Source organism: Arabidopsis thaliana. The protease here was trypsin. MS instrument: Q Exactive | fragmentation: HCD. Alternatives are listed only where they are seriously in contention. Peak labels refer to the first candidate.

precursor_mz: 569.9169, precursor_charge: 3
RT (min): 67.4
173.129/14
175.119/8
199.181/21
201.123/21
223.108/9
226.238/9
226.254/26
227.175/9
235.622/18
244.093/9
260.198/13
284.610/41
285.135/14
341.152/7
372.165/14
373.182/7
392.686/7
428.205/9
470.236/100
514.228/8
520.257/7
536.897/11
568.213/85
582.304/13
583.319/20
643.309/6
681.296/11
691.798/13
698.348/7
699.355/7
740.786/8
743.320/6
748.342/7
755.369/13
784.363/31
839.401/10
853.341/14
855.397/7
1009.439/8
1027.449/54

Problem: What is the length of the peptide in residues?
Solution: It has 15 residues.

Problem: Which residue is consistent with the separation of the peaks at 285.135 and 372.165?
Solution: The spacing comes out at 87.030. That corresponds to serine (S), residue mass 87.032.

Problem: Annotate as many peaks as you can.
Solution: 175.119: y1 +R | 568.213: y4 +PES(+79.97) | 284.610: y4++ | 681.296: y5 +L | 341.152: y5++ | 853.341: y7 +GD | 285.135: b2 +FH | 372.165: b3 +S | 582.304: b5 +PL | 784.363: b7 +SD | 392.686: b7++ | 855.397: b8 +A | 428.205: b8++ | 1027.449: b10 +GD | 514.228: b10++ | 373.182: y3-H3PO4 | 470.236: y4-H3PO4 | 235.622: y4-H3PO4++ | 583.319: y5-H3PO4 | 698.348: y6-H3PO4 | 755.369: y7-H3PO4 | 1009.439: b10-H2O | 173.129: int LS-CO | 201.123: int LS | 244.093: int DAG

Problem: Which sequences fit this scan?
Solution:
* FHSPLSDAGDLPES(+79.97)R | firm